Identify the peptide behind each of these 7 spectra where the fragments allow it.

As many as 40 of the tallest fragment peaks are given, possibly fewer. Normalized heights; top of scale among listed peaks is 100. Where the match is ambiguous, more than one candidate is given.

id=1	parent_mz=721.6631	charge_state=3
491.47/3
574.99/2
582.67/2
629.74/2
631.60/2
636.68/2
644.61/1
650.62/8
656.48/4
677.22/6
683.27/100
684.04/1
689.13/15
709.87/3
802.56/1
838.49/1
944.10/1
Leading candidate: EFGKS[Phospho]SGEIS[Phospho]PEREPLIK 50% or EFGKSS[Phospho]GEIS[Phospho]PEREPLIK 35%
Same sequence; the site is what is uncertain.
Annotated peaks, taking the likeliest candidate:
y8++ 491.47
precursor-H3PO4+++ 689.13

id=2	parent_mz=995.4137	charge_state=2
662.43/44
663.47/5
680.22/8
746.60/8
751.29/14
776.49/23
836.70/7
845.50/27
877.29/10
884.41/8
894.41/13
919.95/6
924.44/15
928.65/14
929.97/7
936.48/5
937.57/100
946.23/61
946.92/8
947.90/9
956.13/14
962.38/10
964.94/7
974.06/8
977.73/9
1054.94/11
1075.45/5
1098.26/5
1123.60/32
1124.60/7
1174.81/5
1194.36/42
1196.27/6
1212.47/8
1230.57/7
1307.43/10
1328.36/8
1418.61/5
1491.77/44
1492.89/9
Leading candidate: TTS[Phospho]EPSLADMTNPFGGER 85% or T[Phospho]TSEPSLADMTNPFGGER 5%
Same sequence; the site is what is uncertain.
Molecular formula: C79H125N22O34PS
Intensity explained: 57%
Bonds covered: 8 of 17
Annotated peaks, taking the likeliest candidate:
y6 662.43
y7 776.49
y8 877.29
y10 1123.60
y11 1194.36
y12 1307.43
y14 1491.77
y14++ 746.60
y16++ 894.41
b12 1328.36
y16-H3PO4++ 845.50
b9-H3PO4 884.41
b11-H2O 1196.27
b12-H3PO4 1230.57
precursor-H3PO4++ 946.23
y6 iso1 663.47
y10 iso1 1124.60
y14 iso1 1492.89

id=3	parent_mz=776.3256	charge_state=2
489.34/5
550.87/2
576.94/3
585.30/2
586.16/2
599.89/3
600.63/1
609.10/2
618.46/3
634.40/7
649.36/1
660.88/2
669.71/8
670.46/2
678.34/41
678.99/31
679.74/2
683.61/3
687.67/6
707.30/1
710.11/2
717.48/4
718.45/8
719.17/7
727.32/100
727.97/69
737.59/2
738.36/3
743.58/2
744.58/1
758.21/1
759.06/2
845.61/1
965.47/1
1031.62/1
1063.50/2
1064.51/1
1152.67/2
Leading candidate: SVS[Phospho]S[Phospho]GEKVESLNR 80% or S[Phospho]VSS[Phospho]GEKVESLNR 15%
Same sequence; the site is what is uncertain.
Annotated peaks, taking the likeliest candidate:
y4 489.34
y5 618.46
y6 717.48
y10++ 599.89
b9 1063.50
y10-H3PO4++ 550.87
y11-H3PO4++ 634.40
b9-H3PO4 965.47
precursor-H3PO4++ 727.32
b9 iso1 1064.51

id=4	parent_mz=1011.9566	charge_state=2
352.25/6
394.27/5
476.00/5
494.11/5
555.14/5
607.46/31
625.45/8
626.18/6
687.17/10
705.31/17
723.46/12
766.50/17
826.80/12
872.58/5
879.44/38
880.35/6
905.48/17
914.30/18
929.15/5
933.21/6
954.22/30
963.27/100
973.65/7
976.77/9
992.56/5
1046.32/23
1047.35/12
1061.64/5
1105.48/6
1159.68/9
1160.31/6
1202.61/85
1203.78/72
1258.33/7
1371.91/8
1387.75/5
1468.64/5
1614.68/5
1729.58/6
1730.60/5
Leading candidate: S[Phospho]SSVNS[Phospho]VPLILDIEDFK 35% or SSS[Phospho]VNS[Phospho]VPLILDIEDFK 20% or SS[Phospho]SVNS[Phospho]VPLILDIEDFK 20% or S[Phospho]SS[Phospho]VNSVPLILDIEDFK 10%
Same sequence; the site is what is uncertain.
Annotated peaks, taking the likeliest candidate:
y6 766.50
y7 879.44
y8 992.56
y9 1105.48
y10 1202.61
b5 555.14
b14 1614.68
b15 1729.58
b6-NH3 705.31
b7-H3PO4 723.46
b9-H3PO4 933.21
b10-H3PO4 1046.32
b11-H3PO4 1159.68
b13-H3PO4 1387.75
precursor-H3PO4++ 963.27
y7 iso1 880.35
b10-H3PO4 iso1 1047.35
y10 iso1 1203.78
b15 iso1 1730.60

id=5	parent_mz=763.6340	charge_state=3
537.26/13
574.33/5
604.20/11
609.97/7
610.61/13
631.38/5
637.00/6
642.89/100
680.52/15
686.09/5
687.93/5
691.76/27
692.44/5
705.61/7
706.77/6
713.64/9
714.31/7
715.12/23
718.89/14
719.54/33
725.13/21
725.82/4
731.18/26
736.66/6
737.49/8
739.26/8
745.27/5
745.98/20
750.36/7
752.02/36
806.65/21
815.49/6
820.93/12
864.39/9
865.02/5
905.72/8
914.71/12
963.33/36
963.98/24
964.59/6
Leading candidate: ESFPTSS[Phospho]NPDS[Phospho]TDNIPHQR 45% or ESFPTSS[Phospho]NPDST[Phospho]DNIPHQR 20% or ESFPTS[Phospho]SNPDS[Phospho]TDNIPHQR 20% or ESFPTS[Phospho]SNPDST[Phospho]DNIPHQR 10%
Same sequence; the site is what is uncertain.
Annotated peaks, taking the likeliest candidate:
y4 537.26
y9++ 574.33
y11++ 680.52
y12++ 737.49
y13++ 820.93
y14++ 864.39
y16++ 963.33
y16+++ 642.89
y17+++ 691.76
y14-H3PO4++ 815.49
b13-H3PO4++ 714.31
y15++ or y16-H3PO4++ 914.71
precursor-H3PO4+++ 731.18

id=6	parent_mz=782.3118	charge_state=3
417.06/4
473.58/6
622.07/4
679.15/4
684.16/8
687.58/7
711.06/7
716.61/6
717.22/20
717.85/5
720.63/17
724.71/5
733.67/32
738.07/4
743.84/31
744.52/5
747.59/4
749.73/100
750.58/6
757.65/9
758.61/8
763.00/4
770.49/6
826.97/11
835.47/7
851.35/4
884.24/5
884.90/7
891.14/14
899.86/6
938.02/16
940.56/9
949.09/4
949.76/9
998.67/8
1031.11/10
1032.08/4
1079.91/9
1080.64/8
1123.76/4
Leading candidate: VSYVES[Phospho]EDS[Phospho]EDIDDGKNRK 99%
Molecular formula: C89H143N25O45P2
Intensity explained: 55%
Bonds covered: 7 of 18
Annotated peaks:
y14++ 884.24
y15++ 949.09
y16++ 998.67
y17++ 1079.91
y17+++ 720.63
y18++ 1123.76
b12++ 757.65
b18+++ 733.67
y14-H3PO4++ 835.47
y15-H3PO4++ 899.86
y16-H3PO4++ 949.76
y17-H3PO4++ 1031.11
y6 or a6 717.22
precursor-H3PO4+++ 749.73

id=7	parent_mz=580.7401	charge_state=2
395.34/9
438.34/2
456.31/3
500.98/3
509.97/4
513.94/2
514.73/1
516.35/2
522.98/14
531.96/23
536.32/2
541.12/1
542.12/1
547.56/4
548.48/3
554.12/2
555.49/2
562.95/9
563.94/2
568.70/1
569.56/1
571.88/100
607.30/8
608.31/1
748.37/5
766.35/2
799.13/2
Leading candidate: ERTS[Phospho]PDYGR 90% or ERT[Phospho]SPDYGR 5%
Same sequence; the site is what is uncertain.
Molecular formula: C44H70N15O20P
Intensity explained: 73%
Bonds covered: 2 of 8
Annotated peaks, taking the likeliest candidate:
y3 395.34
y5 607.30
b6 766.35
b4-H3PO4 456.31
b4-H2O 536.32
b6-H2O 748.37
precursor-H3PO4++ 531.96
precursor-H2O++ 571.88
y5 iso1 608.31

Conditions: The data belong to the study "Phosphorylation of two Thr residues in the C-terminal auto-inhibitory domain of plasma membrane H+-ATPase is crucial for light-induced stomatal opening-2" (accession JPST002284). Sample source (organism): Arabidopsis thaliana. Phosphoproteome analysis of Arabidopsis guard cell protoplasts from wild type and phot1-5 phot2-1 mutant, kept under red light with or without a blue light pulse. The aim is to find which H+-ATPase sites are phosphorylated in response to blue light in a phototropin-dependent way. Proteolysis was carried out with trypsin. For these measurements the instrument was LTQ Orbitrap. Expect fragment mass errors of up to 0.5 m/z.